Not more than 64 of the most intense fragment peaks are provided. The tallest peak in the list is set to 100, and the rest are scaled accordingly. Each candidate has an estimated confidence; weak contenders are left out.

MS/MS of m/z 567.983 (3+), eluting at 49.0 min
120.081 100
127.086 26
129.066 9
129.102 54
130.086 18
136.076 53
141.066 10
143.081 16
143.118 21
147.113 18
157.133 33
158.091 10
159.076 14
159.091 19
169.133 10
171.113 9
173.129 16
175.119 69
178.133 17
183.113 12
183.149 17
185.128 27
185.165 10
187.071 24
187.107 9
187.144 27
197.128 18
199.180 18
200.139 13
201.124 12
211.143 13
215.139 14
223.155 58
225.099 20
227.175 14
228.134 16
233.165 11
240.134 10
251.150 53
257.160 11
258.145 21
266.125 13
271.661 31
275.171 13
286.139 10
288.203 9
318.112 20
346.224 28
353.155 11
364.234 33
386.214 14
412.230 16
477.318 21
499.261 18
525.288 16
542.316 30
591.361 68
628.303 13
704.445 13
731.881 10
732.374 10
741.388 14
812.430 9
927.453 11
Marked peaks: 129.10 -> y1-H2O, 130.09 -> y1-NH3, 147.11 -> y1, 223.16 -> a2, 251.15 -> b2, 257.16 -> y2-H2O, 258.15 -> y2-NH3, 275.17 -> y2, 346.22 -> b3-H2O, 353.16 -> SHQ internal, 364.23 -> b3, 412.23 -> y3, 477.32 -> b4, 499.26 -> y4, 591.36 -> b5, 628.30 -> y5, 704.45 -> b6, 741.39 -> y6, 812.43 -> y7, 927.45 -> y8
Ranking: {"HILLNIADALESHQK": "99%"}
Modified residues: none; Theoretical neutral mass: 1700.9210 Da; Bond coverage: 13 of 14; Precursor neutral mass: 1700.927 Da; Order taken from the database: H1-I2

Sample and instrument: Enzyme used for proteolysis: trypsin. Fragmented using HCD.